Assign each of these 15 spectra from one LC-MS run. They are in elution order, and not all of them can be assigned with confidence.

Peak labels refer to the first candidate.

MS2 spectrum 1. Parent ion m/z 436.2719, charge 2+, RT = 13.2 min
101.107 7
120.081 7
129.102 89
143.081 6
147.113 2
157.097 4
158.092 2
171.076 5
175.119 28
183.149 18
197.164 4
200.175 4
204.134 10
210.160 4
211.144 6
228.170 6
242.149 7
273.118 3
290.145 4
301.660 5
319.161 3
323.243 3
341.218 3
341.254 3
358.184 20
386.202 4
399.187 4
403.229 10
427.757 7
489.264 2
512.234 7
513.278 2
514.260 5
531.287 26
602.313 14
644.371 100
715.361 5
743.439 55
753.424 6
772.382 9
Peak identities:
a(1): 101.107
y(1)-NH3: 158.092
y(1): 175.119
a(2): 200.175
b(2)-H2O: 210.160
b(2)-NH3: 211.144
b(2): 228.170
int. IQ: 242.149
y(2)-NH3: 273.118
y(2): 290.145
b(3)-H2O: 323.243
int. VIQ: 341.218
b(3): 341.254
y(3)-NH3: 386.202
y(3): 403.229
parent-NH3++: 427.757
y(4)-H2O: 513.278
y(4)-NH3: 514.260
y(4): 531.287
y(5): 644.371
y(6): 743.439
ID: KVIQIDR, probability 0.75 or KVLQIDR, probability 0.20

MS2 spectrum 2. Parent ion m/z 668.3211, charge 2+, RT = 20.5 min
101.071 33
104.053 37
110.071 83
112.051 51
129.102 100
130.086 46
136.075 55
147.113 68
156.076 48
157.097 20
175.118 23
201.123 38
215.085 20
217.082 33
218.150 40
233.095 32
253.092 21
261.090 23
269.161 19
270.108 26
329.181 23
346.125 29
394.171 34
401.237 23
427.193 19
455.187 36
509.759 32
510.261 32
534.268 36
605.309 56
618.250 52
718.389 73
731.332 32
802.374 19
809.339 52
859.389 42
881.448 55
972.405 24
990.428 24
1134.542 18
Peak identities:
Imm-Q: 101.071
Imm-M: 104.053
Imm-H: 110.071
y(1)-H2O: 129.102
y(1)-NH3: 130.086
Imm-Y: 136.075
y(1): 147.113
y(2)-NH3: 201.123
int. TD: 217.082
y(2): 218.150
int. DH: 253.092
y(3)-NH3: 329.181
a(4): 427.193
b(4): 455.187
y(9)++: 509.759
y(9)++ isotope: 510.261
y(5): 534.268
y(6): 605.309
b(5): 618.250
y(7): 718.389
b(6): 731.332
b(7): 802.374
b(8): 859.389
y(8): 881.448
b(9): 990.428
ID: TTDHYLAGMQAK, probability 0.99

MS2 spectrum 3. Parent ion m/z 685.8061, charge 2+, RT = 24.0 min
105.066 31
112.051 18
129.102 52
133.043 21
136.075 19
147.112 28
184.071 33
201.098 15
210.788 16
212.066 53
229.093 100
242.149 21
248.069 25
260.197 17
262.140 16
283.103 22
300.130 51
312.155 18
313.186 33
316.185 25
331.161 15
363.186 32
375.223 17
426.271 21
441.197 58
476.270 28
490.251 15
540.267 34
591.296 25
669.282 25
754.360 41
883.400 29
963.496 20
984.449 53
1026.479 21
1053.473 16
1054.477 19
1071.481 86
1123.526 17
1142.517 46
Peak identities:
y(1)-H2O: 129.102
Imm-Y: 136.075
y(1): 147.112
a(2): 201.098
b(2)-NH3: 212.066
b(2): 229.093
y(2): 262.140
b(3)-NH3: 283.103
b(3): 300.130
y(3): 363.186
y(4): 476.270
y(5): 591.296
y(6): 754.360
y(7): 883.400
y(8): 984.449
y(9)-H2O: 1053.473
y(9)-H2O isotope: 1054.477
y(9): 1071.481
y(10): 1142.517
ID: NNASTEYDLTDK, probability 0.99

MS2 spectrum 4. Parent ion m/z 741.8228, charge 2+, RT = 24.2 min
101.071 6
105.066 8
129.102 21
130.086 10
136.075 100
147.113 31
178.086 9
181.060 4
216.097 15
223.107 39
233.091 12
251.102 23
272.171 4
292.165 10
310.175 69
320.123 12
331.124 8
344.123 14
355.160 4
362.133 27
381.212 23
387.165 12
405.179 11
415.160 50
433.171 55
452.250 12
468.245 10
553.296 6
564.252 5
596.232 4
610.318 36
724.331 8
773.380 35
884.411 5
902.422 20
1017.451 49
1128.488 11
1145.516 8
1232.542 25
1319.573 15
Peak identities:
Imm-Q: 101.071
y(1)-H2O: 129.102
y(1)-NH3: 130.086
Imm-Y: 136.075
y(1): 147.113
int. SQ: 216.097
a(2): 223.107
b(2)-H2O: 233.091
b(2): 251.102
y(2)-H2O: 292.165
y(2): 310.175
b(3)-H2O: 320.123
int. SQD: 331.124
y(3): 381.212
y(4): 452.250
y(5): 553.296
y(10)-H2O++: 564.252
y(6): 610.318
y(7): 773.380
y(8)-H2O: 884.411
y(8): 902.422
y(9): 1017.451
y(10)-NH3: 1128.488
y(10): 1145.516
y(11): 1232.542
y(12): 1319.573
ID: YSSQDEYGTAAYK, probability 0.99

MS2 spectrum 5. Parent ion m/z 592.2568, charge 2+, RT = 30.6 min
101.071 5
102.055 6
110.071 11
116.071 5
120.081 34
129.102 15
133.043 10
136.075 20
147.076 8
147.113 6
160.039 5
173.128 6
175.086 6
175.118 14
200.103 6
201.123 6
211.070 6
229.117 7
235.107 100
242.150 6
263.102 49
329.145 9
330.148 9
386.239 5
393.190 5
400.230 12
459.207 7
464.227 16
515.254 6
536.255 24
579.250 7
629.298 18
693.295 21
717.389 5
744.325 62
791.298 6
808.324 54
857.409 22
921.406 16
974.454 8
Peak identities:
Imm-F: 120.081
y(1): 175.118
int. ID-CO: 201.123
int. ID: 229.117
a(2): 235.107
b(2): 263.102
y(3): 393.190
y(4)-CH4SO: 400.230
y(4): 464.227
y(5)-CH4SO: 515.254
y(5): 579.250
y(6)-CH4SO: 629.298
y(6): 693.295
y(7)-CH4SO: 744.325
y(7)-NH3: 791.298
y(7): 808.324
y(8)-CH4SO: 857.409
y(8): 921.406
ID: DFIDNDAAM[+15.9949]R, probability 0.99

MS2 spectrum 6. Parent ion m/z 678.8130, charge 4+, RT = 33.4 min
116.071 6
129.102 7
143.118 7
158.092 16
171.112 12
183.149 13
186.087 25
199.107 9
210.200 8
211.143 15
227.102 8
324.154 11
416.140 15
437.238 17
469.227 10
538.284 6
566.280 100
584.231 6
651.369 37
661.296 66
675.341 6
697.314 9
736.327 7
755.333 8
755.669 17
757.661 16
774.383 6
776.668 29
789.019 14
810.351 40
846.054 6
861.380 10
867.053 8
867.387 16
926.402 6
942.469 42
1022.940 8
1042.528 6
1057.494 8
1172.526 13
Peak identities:
a(2): 143.118
y(1)-NH3: 158.092
b(2): 171.112
y(6): 675.341
y(19)+++: 757.661
y(20)+++: 776.668
y(21)+++: 810.351
y(14)++: 861.380
y(23)+++: 867.053
y(23)+++ isotope: 867.387
y(17)++: 1022.940
ID: LGITGPEGHEM[+15.9949]C[+57.0215]RPEEVEAEATQR, probability 0.90

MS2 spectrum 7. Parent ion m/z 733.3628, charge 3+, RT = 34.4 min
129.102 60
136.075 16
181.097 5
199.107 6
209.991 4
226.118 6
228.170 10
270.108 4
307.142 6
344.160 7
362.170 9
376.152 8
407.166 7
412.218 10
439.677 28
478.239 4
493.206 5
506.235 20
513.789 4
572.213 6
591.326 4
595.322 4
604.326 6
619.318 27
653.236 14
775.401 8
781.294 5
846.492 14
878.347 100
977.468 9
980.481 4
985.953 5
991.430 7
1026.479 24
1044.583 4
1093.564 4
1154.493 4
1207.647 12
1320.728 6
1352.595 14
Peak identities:
y(1)-H2O: 129.102
Imm-Y: 136.075
int. PT-H2O: 181.097
int. PT: 199.107
int. PQ: 226.118
b(2): 228.170
int. PGD: 270.108
y(2): 307.142
int. PTY-H2O: 344.160
int. PTY: 362.170
int. PGDH: 407.166
y(7)++: 439.677
y(4): 493.206
int. PGDHV: 506.235
b(10)-H2O++: 513.789
int. PQC[+57.0215]GE: 572.213
b(11)-H2O++: 595.322
b(11)++: 604.326
int. PGDHVI: 619.318
y(5): 653.236
y(6): 781.294
y(7): 878.347
y(17)++: 985.953
y(8): 991.430
b(18)++: 1026.479
b(10): 1044.583
y(9): 1154.493
b(11): 1207.647
b(12): 1320.728
y(11): 1352.595
ID: VKPGDHVIPTYIPQC[+57.0215]GEC[+57.0215]K, probability 0.99

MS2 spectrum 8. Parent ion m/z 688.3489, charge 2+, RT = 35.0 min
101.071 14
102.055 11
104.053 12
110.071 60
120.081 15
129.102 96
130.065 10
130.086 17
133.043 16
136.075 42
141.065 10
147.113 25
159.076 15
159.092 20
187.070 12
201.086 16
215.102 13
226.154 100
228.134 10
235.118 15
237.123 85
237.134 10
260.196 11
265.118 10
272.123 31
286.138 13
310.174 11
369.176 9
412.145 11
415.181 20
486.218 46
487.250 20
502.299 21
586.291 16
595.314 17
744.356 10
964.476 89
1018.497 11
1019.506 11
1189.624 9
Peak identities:
Imm-E: 102.055
y(1)-H2O: 129.102
y(1)-NH3: 130.086
Imm-Y: 136.075
y(1): 147.113
a(2): 159.076
Imm-W: 159.092
b(2): 187.070
y(2): 310.174
y(9)++: 595.314
y(7): 964.476
y(9): 1189.624
ID: GEPKPEIEWYK, probability 0.90

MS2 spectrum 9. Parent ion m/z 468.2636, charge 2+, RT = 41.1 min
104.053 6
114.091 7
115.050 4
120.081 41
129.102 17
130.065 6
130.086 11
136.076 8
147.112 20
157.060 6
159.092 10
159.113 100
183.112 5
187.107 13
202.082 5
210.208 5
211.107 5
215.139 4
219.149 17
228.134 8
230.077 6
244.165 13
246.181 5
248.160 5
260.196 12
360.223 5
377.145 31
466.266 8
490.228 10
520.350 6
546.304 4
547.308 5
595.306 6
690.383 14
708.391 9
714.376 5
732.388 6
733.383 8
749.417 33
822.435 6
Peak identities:
Imm-F: 120.081
y(1)-H2O: 129.102
y(1)-NH3: 130.086
y(1): 147.112
b(2)-NH3: 211.107
b(2): 228.134
y(2): 248.160
y(4): 466.266
y(5): 595.306
y(6)-H2O: 690.383
y(6): 708.391
y(7): 822.435
ID: LNLEFATK, probability 0.99

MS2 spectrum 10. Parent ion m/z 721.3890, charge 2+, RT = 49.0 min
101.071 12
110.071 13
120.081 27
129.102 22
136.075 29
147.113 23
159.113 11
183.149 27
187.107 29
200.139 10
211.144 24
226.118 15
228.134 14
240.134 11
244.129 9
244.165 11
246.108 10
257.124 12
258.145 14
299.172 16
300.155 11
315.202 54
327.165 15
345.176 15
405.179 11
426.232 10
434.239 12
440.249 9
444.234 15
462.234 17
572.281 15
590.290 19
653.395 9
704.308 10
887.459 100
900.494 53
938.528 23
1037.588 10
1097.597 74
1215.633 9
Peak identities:
Imm-Q: 101.071
y(1)-H2O: 129.102
y(1): 147.113
a(2): 159.113
int. PL-CO: 183.149
b(2): 187.107
int. VQ-CO: 200.139
int. PL: 211.144
b(3)-H2O: 226.118
int. VQ: 228.134
b(3): 244.129
int. SGT: 246.108
y(2)-H2O: 258.145
b(4)-H2O: 327.165
b(4): 345.176
int. PTVQ: 426.232
y(7)++: 444.234
y(3): 462.234
y(4)-H2O: 572.281
y(4): 590.290
y(7): 887.459
y(9): 1097.597
ID: VSGTPLPTVQWEK, probability 0.99

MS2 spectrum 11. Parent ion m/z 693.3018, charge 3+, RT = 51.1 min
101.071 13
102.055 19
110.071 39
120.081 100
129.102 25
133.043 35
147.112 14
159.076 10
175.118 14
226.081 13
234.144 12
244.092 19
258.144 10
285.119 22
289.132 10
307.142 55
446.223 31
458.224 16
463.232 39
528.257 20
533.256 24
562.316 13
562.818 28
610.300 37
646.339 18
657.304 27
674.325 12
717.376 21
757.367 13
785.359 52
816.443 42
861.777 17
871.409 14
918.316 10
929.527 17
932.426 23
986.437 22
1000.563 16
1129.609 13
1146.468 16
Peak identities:
Imm-Q: 101.071
Imm-E: 102.055
Imm-F: 120.081
y(1)-H2O: 129.102
Imm-C(cam): 133.043
y(1): 147.112
y(2)-H2O: 289.132
y(2): 307.142
y(4): 463.232
b(5): 528.257
y(5): 610.300
b(6): 657.304
y(6): 757.367
b(7): 785.359
y(7): 871.409
b(8): 932.426
y(8): 986.437
y(9): 1146.468
ID: KPC[+57.0215]AAEQFC[+57.0215]DNFFGVC[+57.0215]K, probability 0.99

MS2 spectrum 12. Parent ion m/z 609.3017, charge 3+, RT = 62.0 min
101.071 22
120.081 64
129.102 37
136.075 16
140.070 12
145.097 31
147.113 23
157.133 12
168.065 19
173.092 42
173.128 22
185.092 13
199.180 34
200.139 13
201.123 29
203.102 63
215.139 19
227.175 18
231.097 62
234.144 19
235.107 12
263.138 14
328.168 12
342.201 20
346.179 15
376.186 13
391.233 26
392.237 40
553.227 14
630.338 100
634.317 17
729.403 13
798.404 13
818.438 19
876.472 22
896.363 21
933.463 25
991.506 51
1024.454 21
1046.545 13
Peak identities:
y(1)-H2O: 129.102
y(1): 147.113
a(2): 203.102
b(2): 231.097
y(2): 234.144
int. LMT-H2O: 328.168
int. LMT: 346.179
y(5): 553.227
y(14)++: 798.404
y(8): 896.363
y(9): 1024.454
ID: TELMTLLKDDLGM[+15.9949]DSK, probability 0.90
Likely co-fragmented peptide: TALDAITEWAK (2+), giving b(2) 173.092, y(5) 634.317, y(7) 818.438, y(8) 933.463, y(9) 1046.545

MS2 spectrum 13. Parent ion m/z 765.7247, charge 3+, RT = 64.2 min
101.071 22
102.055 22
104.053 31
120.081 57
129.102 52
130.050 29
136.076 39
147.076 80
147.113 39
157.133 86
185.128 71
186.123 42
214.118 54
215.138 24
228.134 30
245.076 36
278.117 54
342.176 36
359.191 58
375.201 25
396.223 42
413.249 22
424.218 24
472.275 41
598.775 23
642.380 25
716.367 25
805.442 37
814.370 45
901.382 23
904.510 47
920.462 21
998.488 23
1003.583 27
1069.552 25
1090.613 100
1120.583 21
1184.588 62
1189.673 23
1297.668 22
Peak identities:
Imm-Q: 101.071
Imm-E: 102.055
Imm-M: 104.053
y(1)-H2O: 129.102
Imm-Y: 136.076
y(1): 147.113
a(2): 157.133
b(2): 185.128
b(10): 998.488
y(8): 1069.552
y(9)-CH4SO: 1120.583
y(9): 1184.588
y(10): 1297.668
ID: IAGSQNLENAIDYM[+15.9949]LEELKK, probability 0.90

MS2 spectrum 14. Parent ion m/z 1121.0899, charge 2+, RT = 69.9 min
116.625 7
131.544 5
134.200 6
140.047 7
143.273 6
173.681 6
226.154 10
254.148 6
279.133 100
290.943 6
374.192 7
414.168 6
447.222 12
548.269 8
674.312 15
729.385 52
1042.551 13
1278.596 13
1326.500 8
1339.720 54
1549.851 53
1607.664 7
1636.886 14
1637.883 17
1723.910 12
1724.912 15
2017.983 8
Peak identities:
int. GPV: 254.148
b(7)-H2O: 674.312
y(6): 729.385
y(9): 1042.551
y(12): 1339.720
y(14): 1549.851
y(15): 1636.886
y(15) isotope: 1637.883
y(16): 1723.910
y(16) isotope: 1724.912
ID: YTGPVSSPLPSLEALPQDTLR, probability 0.90

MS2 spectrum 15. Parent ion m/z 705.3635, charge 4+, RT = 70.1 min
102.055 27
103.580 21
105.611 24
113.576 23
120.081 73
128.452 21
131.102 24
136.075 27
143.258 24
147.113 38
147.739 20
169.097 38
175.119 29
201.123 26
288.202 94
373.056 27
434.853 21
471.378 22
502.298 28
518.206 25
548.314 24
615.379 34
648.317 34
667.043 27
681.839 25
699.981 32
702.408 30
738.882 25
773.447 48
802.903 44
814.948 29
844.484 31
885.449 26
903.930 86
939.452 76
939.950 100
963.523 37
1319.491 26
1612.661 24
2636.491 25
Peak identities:
Imm-E: 102.055
Imm-F: 120.081
int. PA: 169.097
y(1): 175.119
int. SL: 201.123
y(2): 288.202
y(4): 502.298
y(5): 615.379
b(12)++: 681.839
y(6): 702.408
y(7): 773.447
b(14)++: 802.903
y(8): 844.484
b(16)++: 903.930
b(17)++: 939.452
b(17)++ isotope: 939.950
b(9): 963.523
ID: GREELPPAIFHDIESDAPAASLVDIR, probability 0.90

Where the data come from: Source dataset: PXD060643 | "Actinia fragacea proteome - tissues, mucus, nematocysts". Source species: Actinia fragacea. Conditions of this sample: extract: SDT buffer protein extract, trypsin digest. Protein cleavage by trypsin. Data were collected on Q Exactive HF.